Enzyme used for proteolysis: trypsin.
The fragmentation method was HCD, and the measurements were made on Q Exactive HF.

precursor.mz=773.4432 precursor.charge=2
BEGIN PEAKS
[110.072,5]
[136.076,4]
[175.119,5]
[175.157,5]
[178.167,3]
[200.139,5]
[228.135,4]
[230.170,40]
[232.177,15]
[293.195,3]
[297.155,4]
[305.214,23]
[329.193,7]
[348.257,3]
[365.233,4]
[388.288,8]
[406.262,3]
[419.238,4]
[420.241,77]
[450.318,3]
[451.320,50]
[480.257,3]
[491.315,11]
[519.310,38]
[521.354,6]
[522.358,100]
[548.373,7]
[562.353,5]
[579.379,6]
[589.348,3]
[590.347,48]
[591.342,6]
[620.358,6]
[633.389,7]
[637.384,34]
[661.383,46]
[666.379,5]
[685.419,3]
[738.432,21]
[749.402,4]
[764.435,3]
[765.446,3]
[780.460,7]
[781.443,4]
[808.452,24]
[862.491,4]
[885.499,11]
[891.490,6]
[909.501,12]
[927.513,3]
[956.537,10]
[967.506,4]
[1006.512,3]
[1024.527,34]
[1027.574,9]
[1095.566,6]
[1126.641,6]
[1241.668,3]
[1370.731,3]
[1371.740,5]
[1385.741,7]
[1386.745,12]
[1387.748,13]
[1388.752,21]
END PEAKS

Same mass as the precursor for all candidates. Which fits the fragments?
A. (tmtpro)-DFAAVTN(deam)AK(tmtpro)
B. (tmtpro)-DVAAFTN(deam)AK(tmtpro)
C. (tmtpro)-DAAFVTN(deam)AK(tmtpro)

(B)

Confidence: 99%
Peak assignments: {"y1 +K(tmtpro)": 451.320, "y2 +A": 522.358, "y3 +N(deam)": 637.384, "y4 +T": 738.432, "y5 +F": 885.499, "y6 +A": 956.537, "y7 +A": 1027.574, "y8 +V": 1126.641, "b1 +(tmtpro)-D": 420.241, "b2 +V": 519.310, "b3 +A": 590.347, "b4 +A": 661.383, "b5 +F": 808.452, "b6 +T": 909.501, "b7 +N(deam)": 1024.527, "b8 +A": 1095.566, "y3-NH3": 620.358, "b6-H2O": 891.490, "b7-H2O": 1006.512, "a2": 491.315, "a3": 562.353, "a4": 633.389, "a5": 780.460, "prec-H2O^2+": 764.435, "intact tag": 305.214}